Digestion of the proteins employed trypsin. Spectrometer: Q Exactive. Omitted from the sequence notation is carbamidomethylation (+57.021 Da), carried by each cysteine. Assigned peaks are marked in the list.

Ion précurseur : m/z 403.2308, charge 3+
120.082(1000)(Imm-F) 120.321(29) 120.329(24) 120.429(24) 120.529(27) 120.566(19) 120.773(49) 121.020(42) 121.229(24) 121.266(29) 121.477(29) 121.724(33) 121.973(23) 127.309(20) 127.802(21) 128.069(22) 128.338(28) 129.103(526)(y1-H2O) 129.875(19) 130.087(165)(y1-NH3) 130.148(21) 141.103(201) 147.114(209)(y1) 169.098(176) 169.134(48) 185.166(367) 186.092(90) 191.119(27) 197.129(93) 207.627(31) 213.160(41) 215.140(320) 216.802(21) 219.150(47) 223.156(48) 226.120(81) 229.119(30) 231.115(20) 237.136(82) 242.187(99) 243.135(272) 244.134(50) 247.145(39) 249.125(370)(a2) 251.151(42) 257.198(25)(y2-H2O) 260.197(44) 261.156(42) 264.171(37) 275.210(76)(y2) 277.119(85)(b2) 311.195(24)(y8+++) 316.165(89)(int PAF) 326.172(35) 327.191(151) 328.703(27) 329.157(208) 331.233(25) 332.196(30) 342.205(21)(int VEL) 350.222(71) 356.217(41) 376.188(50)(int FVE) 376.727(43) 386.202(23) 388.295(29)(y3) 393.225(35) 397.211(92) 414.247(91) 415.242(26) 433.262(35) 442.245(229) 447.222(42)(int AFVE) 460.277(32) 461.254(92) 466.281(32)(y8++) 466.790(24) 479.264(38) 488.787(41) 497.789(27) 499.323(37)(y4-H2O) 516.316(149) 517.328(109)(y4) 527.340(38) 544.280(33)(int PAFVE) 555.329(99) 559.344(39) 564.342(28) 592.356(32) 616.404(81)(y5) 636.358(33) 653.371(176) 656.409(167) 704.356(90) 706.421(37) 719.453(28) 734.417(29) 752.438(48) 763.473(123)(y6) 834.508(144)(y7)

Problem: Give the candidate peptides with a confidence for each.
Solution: FEPAFVELKK
Match probability: 0.99
Alternatives: none in contention